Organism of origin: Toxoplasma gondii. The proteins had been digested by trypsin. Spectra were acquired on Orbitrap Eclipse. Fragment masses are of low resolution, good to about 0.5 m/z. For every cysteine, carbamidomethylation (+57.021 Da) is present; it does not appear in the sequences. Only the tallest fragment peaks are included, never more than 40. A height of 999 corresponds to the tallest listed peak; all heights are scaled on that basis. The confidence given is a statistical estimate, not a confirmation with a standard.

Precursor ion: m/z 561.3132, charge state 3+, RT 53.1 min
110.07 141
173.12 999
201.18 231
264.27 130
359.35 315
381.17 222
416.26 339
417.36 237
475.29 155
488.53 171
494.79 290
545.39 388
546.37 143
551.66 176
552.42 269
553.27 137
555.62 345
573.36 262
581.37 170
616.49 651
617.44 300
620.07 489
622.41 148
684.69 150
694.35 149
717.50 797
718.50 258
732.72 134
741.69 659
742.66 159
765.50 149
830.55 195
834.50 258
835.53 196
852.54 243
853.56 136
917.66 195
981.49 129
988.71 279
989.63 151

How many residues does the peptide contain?
Peptide length = 15 residues.

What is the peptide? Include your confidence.
SLNEHIASLTAELRK
Confidence in the match: 99%

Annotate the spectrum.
{"545.39": "y4", "616.49": "y5", "717.50": "y6", "359.35": "y6²⁺", "830.55": "y7", "917.66": "y8", "988.71": "y9", "551.66": "y10²⁺", "620.07": "y11²⁺", "684.69": "y12²⁺", "741.69": "y13²⁺", "201.18": "b2", "581.37": "b5", "694.35": "b6", "765.50": "b7", "852.54": "b8", "834.50": "b8-H2O", "173.12": "a2", "416.26": "y3 or y7²⁺", "494.79": "y9²⁺ or y13³⁺", "555.62": "p-H2O³⁺", "110.07": "imm. H", "546.37": "y4 iso1", "617.44": "y5 iso1", "718.50": "y6 iso1", "853.56": "b8 iso1", "989.63": "y9 iso1"}

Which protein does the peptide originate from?
Uncharacterized protein (TGME49_239300, S8GG84), residues 635 to 649.

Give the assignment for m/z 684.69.
For m/z 684.69, the assignment is y12²⁺: the last 12 residues (EHIASLTAELRK), charge 2+.